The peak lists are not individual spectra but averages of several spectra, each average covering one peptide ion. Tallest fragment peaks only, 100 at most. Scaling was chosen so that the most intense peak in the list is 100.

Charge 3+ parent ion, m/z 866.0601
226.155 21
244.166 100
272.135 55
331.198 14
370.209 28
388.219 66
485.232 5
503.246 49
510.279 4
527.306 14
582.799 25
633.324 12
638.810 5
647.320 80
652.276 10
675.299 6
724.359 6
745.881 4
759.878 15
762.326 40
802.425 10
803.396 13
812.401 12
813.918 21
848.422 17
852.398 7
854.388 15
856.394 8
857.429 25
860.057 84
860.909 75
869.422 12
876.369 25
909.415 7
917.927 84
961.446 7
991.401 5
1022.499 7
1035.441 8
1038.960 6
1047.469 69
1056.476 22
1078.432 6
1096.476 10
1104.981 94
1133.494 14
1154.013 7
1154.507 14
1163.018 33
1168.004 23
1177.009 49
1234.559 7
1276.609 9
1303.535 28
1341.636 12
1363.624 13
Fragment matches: 244.166 (y2 +PK); 331.198 (y3 +S); 388.219 (y4 +G); 503.246 (y5 +N(+0.98)); 675.299 (y7 +GD); 762.326 (y8 +S); 876.369 (y9 +N); 991.401 (y10 +N(+0.98)); 1078.432 (y11 +S); 1303.535 (y14 +PGA); 652.276 (y14++); 1035.441 (y21++); 1163.018 (y23++ +VR); 272.135 (b2 +RD); 527.306 (b4 +VR); 582.799 (b10++); 647.320 (b11++ +E); 724.359 (b13++ +PG); 759.878 (b14++ +A); 803.396 (b15++ +S); 860.909 (b16++ +N(+0.98)); 917.927 (b17++ +N); 961.446 (b18++ +S); 1047.469 (b20++ +GD); 1104.981 (b21++ +N(+0.98)); 1133.494 (b22++ +G); 1177.009 (b23++ +S); 226.155 (y2-H2O); 370.209 (y4-H2O); 485.232 (y5-H2O); 1154.013 (y23-H2O++); 1154.507 (y23-NH3++); 510.279 (b4-NH3); 1276.609 (b11-NH3); 638.810 (b11-NH3++); 852.398 (b16-NH3++); 909.415 (b17-NH3++); 1038.960 (b20-NH3++); 1096.476 (b21-NH3++); 1168.004 (b23-H2O++); 860.057 (p-H2O+++)
Proposed peptides:
1) RDVRPPAGWEEPGASN(+0.98)NSGDN(+0.98)GSPK (95%)
Chemical formula: C107H162N34O42
Intensity explained: 86%
Protein: ATP-dependent zinc metalloprotease FtsH (ftsH, P0AAI3)
Residues: 596-620

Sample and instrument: The sample derives from Escherichia coli. The peptide ions were fragmented by HCD.